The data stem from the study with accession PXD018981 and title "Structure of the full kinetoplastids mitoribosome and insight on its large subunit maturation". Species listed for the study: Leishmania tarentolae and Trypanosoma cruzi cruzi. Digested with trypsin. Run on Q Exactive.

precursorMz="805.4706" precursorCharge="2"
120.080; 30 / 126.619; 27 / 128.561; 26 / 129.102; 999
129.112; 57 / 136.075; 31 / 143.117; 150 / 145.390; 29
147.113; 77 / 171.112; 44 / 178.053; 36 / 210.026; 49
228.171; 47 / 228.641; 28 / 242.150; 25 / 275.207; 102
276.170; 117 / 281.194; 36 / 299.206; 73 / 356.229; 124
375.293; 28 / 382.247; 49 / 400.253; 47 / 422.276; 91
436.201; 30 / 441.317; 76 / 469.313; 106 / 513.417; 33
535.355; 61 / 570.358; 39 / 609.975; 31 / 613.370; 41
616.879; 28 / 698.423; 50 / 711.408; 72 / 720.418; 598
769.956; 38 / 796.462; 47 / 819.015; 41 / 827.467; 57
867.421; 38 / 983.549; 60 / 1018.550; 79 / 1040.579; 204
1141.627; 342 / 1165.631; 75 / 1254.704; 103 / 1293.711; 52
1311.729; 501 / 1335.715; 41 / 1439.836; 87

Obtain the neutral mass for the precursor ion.
Neutral mass = 2 × (m/z − 1.00728) = 1608.927 Da.

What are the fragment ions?
y1 +K = 147.113, y2 +K = 275.207, y3 +F = 422.276, y4 +L = 535.355, y5 +Y = 698.423, y6 +E = 827.467, y8 +GV = 983.549, y9 +G = 1040.579, y10 +T = 1141.627, y11 +L = 1254.704, y12 +G = 1311.729, y13 +K = 1439.836, y13(2+) = 720.418, y14(2+) +V = 769.956, b2 +AV = 171.112, b3 +K = 299.206, b4 +G = 356.229, b5 +L = 469.313, b6 +T = 570.358, b13 = 1335.715, y1-H2O = 129.102, y12-H2O = 1293.711, y13-H2O(2+) = 711.408, b3-H2O = 281.194, a2 = 143.117, a5 = 441.317, precursor-H2O(2+) = 796.462, internal VK = 228.171, internal FK = 276.170, internal KGLT = 400.253, F immonium = 120.080, Y immonium = 136.075

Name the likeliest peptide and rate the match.
AVKGLTGGVEYLFKK
Conf.: confident, 99%

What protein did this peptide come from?
Dihydrolipoyl dehydrogenase (LPD, P90597, Trypanosoma cruzi), residues 100 to 114 (other genes whose proteins hold it: 4).

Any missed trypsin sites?
n = 2; after K3 and K14.